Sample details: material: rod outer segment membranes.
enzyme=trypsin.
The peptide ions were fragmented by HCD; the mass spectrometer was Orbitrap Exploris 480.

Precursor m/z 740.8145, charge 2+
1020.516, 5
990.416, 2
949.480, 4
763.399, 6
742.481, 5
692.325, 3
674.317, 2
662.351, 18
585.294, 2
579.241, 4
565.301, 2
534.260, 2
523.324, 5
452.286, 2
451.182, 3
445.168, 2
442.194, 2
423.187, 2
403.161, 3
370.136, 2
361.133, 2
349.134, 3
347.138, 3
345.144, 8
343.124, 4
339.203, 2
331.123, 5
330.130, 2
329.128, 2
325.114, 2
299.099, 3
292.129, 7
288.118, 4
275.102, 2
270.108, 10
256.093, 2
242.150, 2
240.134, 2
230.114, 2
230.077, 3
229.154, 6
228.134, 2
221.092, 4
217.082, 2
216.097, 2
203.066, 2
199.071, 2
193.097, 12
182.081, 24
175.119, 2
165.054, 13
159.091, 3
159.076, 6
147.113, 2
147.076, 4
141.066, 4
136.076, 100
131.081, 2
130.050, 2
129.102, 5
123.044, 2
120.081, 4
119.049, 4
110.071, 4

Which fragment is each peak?
y1 +Y: 182.081
y2 +Y: 345.144
b2 +AS: 159.076
b3 +E: 288.118
b4 +Y: 451.182
b5 +Q: 579.241
b6 +L: 692.325
b2-H2O: 141.066
b3-H2O: 270.108
b6-H2O: 674.317
b9-H2O: 990.416
a2: 131.081
a4: 423.187
int GY-CO: 193.097
int SE-H2O: 199.071
int DS: 203.066
int SAG: 216.097
int SE: 217.082
int GY: 221.092
int LN: 228.134
int ND: 230.077
int QL: 242.150
int YQ: 292.129
int DSAG: 331.123
int EYQL: 534.260
immonium Y: 136.076

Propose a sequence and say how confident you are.
1) ASEYQLNDSAGYY, probability 0.99

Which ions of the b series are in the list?
b2, b3, b4, b5 and b6.

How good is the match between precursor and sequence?
A theoretical m/z of 740.8150 puts the error at -0.6 ppm.

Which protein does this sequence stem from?
Guanine nucleotide-binding protein G(t) subunit alpha-1 (GNAT1, P04695), residues 139 to 151.